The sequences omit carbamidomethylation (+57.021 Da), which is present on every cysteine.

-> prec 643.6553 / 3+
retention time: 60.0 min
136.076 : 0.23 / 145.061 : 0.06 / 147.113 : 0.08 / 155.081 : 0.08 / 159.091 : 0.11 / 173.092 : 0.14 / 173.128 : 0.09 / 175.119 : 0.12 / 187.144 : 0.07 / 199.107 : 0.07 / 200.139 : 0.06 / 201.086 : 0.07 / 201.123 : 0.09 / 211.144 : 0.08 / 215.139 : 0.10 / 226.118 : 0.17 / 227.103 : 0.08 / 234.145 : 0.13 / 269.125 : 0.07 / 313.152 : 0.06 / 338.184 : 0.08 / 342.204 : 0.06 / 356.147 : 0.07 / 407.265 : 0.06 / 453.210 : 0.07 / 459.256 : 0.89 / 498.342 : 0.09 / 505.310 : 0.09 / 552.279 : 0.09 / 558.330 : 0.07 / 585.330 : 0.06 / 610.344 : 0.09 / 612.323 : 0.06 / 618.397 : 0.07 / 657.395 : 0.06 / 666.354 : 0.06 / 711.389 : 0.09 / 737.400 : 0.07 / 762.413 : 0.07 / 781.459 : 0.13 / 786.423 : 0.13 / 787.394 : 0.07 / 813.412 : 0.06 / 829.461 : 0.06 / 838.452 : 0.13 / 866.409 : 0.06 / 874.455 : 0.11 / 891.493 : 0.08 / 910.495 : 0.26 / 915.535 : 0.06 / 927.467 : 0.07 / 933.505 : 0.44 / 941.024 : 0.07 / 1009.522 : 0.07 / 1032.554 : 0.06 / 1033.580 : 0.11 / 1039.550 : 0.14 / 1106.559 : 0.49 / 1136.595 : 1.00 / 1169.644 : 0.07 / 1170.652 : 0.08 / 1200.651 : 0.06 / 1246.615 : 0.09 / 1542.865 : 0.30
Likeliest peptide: SGNWDSIHVFEVVPQSK
Estimated probability: 99%
Modifications: none; Mass error: +0.6 ppm; Intensity explained: 28%; Cleavages seen: 8 of 16; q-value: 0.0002; Protein: F-actin-capping protein subunit beta (CAALFM_C401950WA, Q5AMP9); Residues: 161-177; Taxon: Candida albicans; Measured neutral mass: 1927.944 Da; Order taken from the database: S1-G2, N3-I7, H8-V9, F10-E11, P14-Q15
Assigned peaks: 145.061 -> b2 | 147.113 -> y1 | 159.091 -> imm W | 173.092 -> y3-NH3++ | 234.145 -> y2 | 313.152 -> int. PQS | 338.184 -> int. SIH | 453.210 -> int. DSIH | 459.256 -> y4 | 558.330 -> y5 | 657.395 -> y6 | 933.505 -> y8 | 1169.644 -> y10 | 1170.652 -> y10 13C
Probably co-isolated: AEPPRNFVYVSADKVPPLVPEEYITTKR (5+), giving 175.119 -> y1 | 201.086 -> b2 | 505.310 -> y4 | 618.397 -> y5 | 781.459 -> y6 | 910.495 -> y7 | 1136.595 -> y9

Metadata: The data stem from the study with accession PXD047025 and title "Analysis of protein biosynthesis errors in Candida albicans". The sample originates from Candida albicans. Conditions of this sample: strain: T0; genotype: wild type; material: cells; medium: YPD; time: exponential phase (OD 1.0-1.5). Proteins were proteolysed with trypsin. The spectra were recorded on Q Exactive.